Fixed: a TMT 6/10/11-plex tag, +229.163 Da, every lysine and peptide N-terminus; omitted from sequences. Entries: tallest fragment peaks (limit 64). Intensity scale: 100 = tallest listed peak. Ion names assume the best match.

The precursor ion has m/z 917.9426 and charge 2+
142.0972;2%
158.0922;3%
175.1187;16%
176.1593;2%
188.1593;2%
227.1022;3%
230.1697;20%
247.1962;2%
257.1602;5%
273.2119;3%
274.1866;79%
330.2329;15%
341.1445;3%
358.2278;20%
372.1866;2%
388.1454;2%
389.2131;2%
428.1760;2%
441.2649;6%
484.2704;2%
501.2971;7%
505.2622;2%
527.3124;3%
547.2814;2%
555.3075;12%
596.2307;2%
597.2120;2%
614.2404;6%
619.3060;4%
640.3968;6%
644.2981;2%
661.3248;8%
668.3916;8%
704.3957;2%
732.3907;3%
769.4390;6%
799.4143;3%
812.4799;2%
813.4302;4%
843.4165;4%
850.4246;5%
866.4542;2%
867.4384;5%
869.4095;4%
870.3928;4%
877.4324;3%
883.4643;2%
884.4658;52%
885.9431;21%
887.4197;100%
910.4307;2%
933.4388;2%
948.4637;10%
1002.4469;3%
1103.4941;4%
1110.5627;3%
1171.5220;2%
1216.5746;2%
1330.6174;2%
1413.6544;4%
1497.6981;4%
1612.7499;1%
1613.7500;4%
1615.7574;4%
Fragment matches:
| m/z | ion |
|---|---|
| 175.1187 | y1 +R |
| 274.1866 | y2 +V |
| 389.2131 | y3 +D |
| 547.2814 | y5 +SA |
| 661.3248 | y6 +N |
| 887.4197 | y8 +PE |
| 1002.4469 | y9 +D |
| 1103.4941 | y10 +T |
| 1216.5746 | y11 +I |
| 1330.6174 | y12 +N |
| 358.2278 | b1 +Q |
| 505.2622 | b2 +M(+15.99) |
| 619.3060 | b3 +N |
| 732.3907 | b4 +I |
| 948.4637 | b6 +TD |
| 158.0922 | y1-NH3 |
| 257.1602 | y2-NH3 |
| 372.1866 | y3-NH3 |
| 644.2981 | y6-NH3 |
| 869.4095 | y8-H2O |
| 870.3928 | y8-NH3 |
| 1413.6544 | y13-CH4SO |
| 441.2649 | b2-CH4SO |
| 555.3075 | b3-CH4SO |
| 668.3916 | b4-CH4SO |
| 769.4390 | b5-CH4SO |
| 884.4658 | b6-CH4SO |
| 1110.5627 | b8-CH4SO |
| 1497.6981 | b12-CH4SO |
| 330.2329 | a1 |
| 704.3957 | a4 |
| 885.9431 | prec-CH4SO^2+ |
| 227.1022 | int(PE) |
| 341.1445 | int(PEN) |
| 388.1454 | int(NSAD) |
| 428.1760 | int(PENS) |
| 614.2404 | int(PENSAD) |
| 230.1697 | whole tag |
Match: QM(+15.99)NITDPENSADVR
Reliability: confident, 99%
Other candidates: nothing close
PTMs: oxidation on M2 | Bonds covered: 11 of 13 | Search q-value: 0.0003 | Source protein: GH01837p (FOHSDR, Q9VDC0) | Position in protein: 97-110 | Protein's organism: Drosophila melanogaster

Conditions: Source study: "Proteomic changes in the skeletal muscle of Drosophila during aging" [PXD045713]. Material from Drosophila melanogaster was analysed. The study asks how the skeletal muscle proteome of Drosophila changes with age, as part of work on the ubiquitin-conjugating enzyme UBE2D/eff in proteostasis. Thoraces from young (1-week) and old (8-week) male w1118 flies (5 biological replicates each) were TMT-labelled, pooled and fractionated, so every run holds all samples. Experimental condition: run type: fraction series; strain: w1118; material: thorax (skeletal muscle), male; mixed conditions: age 1 week and 8 weeks; fraction: 4. Enzyme used for proteolysis: trypsin. Acquisition details: instrument Orbitrap Fusion, fragmentation HCD.